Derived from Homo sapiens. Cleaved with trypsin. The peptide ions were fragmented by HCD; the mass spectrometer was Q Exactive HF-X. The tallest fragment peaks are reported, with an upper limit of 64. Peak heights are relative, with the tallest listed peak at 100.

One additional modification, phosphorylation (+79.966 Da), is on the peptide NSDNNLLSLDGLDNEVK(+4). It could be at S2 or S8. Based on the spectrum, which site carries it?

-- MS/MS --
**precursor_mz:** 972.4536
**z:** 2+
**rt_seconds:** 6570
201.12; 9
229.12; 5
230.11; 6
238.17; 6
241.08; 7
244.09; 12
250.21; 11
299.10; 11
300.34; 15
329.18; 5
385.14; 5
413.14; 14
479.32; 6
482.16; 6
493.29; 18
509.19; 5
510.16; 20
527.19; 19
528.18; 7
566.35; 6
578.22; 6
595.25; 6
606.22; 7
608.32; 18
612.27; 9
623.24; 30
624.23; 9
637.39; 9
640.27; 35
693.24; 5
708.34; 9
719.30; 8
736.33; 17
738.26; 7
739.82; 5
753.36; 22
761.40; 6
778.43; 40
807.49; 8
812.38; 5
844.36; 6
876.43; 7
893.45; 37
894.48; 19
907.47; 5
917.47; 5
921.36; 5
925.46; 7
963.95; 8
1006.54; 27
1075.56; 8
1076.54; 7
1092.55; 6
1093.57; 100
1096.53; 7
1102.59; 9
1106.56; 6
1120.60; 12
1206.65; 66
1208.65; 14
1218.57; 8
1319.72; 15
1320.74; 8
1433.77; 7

Modified at S2: NS(ph)DNNLLSLDGLDNEVK(+4). Putting the modification on S2 matches y10 at 1093.57, y11 at 1206.65 and y13 at 1433.77; putting it on S8 does not.

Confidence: 99%
Fragment assignments:
y2	250.21
y4	493.29
y5	608.32
y7	778.43
y8	893.45
y9	1006.54
y10	1093.57
y11	1206.65
y13	1433.77
b6	738.26
y7-NH3	761.40
y8-NH3	876.43
y10-H2O	1075.56
y10-NH3	1076.54
b3-H3PO4	299.10
b4-H3PO4	413.14
b5-H3PO4	527.19
b6-H3PO4	640.27
b7-H3PO4	753.36
p-NH3 2+	963.95
int(LS)	201.12
int(LD)	229.12
int(NE)	244.09